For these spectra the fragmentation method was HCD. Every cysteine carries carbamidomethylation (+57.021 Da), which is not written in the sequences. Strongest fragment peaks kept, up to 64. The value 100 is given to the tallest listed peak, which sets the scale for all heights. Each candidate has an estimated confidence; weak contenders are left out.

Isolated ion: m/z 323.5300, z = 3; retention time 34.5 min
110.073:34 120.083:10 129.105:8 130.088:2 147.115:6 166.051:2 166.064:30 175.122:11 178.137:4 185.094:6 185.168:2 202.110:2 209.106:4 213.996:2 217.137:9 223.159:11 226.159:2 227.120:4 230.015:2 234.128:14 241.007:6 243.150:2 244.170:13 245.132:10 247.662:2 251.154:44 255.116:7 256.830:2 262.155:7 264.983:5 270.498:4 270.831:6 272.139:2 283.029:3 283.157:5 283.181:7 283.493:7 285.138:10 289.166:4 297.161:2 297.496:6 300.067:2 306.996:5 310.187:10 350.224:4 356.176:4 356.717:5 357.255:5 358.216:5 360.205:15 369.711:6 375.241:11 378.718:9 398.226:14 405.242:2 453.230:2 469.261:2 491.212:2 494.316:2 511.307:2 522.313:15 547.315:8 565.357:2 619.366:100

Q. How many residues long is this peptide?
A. It has 8 residues.

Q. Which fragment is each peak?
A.
619.366 → y5
110.073 → imm. H
522.313 → y4
175.122 → y1
375.241 → y3
245.132 → y2-NH3
120.083 → imm. F
310.187 → y5++
378.718 → y6++
262.155 → y2
369.711 → y6-H2O++
358.216 → y3-NH3
350.224 → b3
185.168 → a2

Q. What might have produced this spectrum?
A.
1. VIHPFLSR	99%

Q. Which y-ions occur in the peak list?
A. y1, y2, y3, y4, y5 and y6.

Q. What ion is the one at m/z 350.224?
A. The identity of the m/z 350.224 peak is b3: the first 3 residues (VIH), charge 1+.